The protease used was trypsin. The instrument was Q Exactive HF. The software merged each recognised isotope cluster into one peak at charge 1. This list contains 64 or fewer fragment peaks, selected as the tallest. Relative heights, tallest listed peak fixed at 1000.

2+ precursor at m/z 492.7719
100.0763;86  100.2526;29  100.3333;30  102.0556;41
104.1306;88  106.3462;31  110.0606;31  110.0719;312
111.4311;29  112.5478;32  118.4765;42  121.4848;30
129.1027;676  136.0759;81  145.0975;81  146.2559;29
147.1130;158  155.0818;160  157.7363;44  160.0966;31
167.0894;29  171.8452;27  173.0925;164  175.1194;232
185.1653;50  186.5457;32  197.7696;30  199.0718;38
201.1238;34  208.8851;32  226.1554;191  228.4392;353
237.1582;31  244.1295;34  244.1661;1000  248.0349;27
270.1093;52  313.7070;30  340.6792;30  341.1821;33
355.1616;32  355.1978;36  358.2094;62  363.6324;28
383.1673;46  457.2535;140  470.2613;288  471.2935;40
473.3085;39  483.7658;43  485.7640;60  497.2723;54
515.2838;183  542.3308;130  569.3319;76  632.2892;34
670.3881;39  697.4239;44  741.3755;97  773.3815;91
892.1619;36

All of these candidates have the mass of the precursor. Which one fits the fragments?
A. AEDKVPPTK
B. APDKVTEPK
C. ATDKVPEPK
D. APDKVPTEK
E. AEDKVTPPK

C, that is, ATDKVPEPK. Matched b and y ions stand at 2 for A, 4 for B, 9 for C, 3 for D and 4 for E.

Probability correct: 0.99
Assignments: imm(E) = 102.0556 | y1-18 = 129.1027 | a2 = 145.0975 | y1 = 147.1130 | b2-18 = 155.0818 | b2 = 173.0925 | y2-18 = 226.1554 | int(DK) = 244.1295 | y2 = 244.1661 | b3-18 = 270.1093 | y3-18 = 355.1978 | y8(2+) = 457.2535 | y4 = 470.2613 | prec-18(2+) = 483.7658 | b5-18 = 497.2723 | b5 = 515.2838 | y5 = 569.3319 | y6 = 697.4239 | b7 = 741.3755